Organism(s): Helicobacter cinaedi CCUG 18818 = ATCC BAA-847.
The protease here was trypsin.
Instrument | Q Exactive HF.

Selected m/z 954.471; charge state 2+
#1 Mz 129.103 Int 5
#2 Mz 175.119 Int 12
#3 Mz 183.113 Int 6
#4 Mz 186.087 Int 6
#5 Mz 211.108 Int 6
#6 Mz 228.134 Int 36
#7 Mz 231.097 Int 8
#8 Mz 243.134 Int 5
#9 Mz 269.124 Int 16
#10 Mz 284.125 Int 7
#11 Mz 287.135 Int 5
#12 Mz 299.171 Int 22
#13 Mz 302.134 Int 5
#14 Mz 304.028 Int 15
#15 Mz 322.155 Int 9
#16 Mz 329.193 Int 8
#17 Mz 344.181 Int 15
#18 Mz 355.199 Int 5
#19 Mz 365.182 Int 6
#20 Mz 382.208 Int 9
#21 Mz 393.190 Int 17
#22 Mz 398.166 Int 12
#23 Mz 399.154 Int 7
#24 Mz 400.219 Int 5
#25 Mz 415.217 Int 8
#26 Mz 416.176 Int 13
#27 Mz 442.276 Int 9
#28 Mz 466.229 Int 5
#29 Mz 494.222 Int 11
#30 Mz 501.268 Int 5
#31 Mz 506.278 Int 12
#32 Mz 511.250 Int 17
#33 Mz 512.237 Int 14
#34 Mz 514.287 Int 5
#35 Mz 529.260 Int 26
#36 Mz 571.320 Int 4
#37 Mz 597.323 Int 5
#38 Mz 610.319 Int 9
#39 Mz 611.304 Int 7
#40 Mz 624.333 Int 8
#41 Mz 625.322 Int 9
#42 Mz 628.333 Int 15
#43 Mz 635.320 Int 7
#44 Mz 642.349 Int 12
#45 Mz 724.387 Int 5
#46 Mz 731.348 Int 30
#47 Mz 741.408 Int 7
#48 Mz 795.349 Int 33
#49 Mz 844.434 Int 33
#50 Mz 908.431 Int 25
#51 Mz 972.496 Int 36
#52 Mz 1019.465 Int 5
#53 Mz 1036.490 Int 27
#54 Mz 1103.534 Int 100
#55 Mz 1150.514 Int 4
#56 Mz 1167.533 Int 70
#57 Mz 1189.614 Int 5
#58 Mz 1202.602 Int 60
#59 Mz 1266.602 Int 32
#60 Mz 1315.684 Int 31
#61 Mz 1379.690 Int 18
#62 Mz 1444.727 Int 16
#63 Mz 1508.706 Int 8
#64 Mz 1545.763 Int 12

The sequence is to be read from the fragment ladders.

For the precursor at m/z 954.471 in charge state 2+, the neutral mass is 1906.927 Da.

We read the y series from the C-terminus, starting from water plus a proton (19.018):
y1 175.119: +156.101 = R
y2 322.155: +147.036 = M(+15.99)
y3 393.190: +71.035 = A
y4 506.278: +113.088 = L/I
y5 635.320: +129.042 = E
y6 795.349: +160.029 = C(+57.02)
y7 908.431: +113.082 = L/I
y8 1036.490: +128.059 = Q
y9 1167.533: +131.043 = M
y10 1266.602: +99.069 = V
y11 1379.690: +113.088 = L/I
From the final y ion to the whole peptide (MH+): 528.24 = a gap, left open

The b ladder begins at 1.007 (a proton) and is read from the N-terminus:
b2 228.134: +227.127 = a mass that would fit A + R, or L/I + N, or Q + V
b3 299.171: +71.037 = A
b4 400.219: +101.048 = T
b5 529.260: +129.041 = E
b6 642.349: +113.089 = L/I
b7 741.408: +99.059 = V

The steps fix [227.127]ATELVMQLC[+57.0215]ELAM[+15.9949]R, where a mass stands for residues that they leave open. L = Leu or Ile.

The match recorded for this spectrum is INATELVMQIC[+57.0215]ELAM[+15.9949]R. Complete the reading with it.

227.127 = IN (calculated 227.127)
Peptide mass: 1906.931 Da (calculated).

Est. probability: 0.99
Assigned peaks: 175.12 = y1, 322.16 = y2, 393.19 = y3, 506.28 = y4, 635.32 = y5, 795.35 = y6, 908.43 = y7, 1036.49 = y8, 1167.53 = y9, 1266.60 = y10, 1379.69 = y11, 228.13 = b2, 299.17 = b3, 400.22 = b4, 529.26 = b5, 642.35 = b6, 741.41 = b7, 329.19 = y3-CH4SO, 442.28 = y4-CH4SO, 571.32 = y5-CH4SO, 731.35 = y6-CH4SO, 844.43 = y7-CH4SO, 972.50 = y8-CH4SO, 1019.47 = y8-NH3, 1103.53 = y9-CH4SO, 1150.51 = y9-NH3, 1202.60 = y10-CH4SO, 1315.68 = y11-CH4SO, 1444.73 = y12-CH4SO, 211.11 = b2-NH3, 382.21 = b4-H2O, 511.25 = b5-H2O, 512.24 = b5-NH3, 624.33 = b6-H2O, 625.32 = b6-NH3, 724.39 = b7-NH3, 501.27 = a5, 186.09 = internal NA, 231.10 = internal TE, 243.13 = internal EL, 269.12 = internal NAT-H2O, 284.13 = internal ATE-H2O, 287.14 = internal NAT, 302.13 = internal ATE, 344.18 = internal TEL, 415.22 = internal ATEL, 416.18 = internal NATE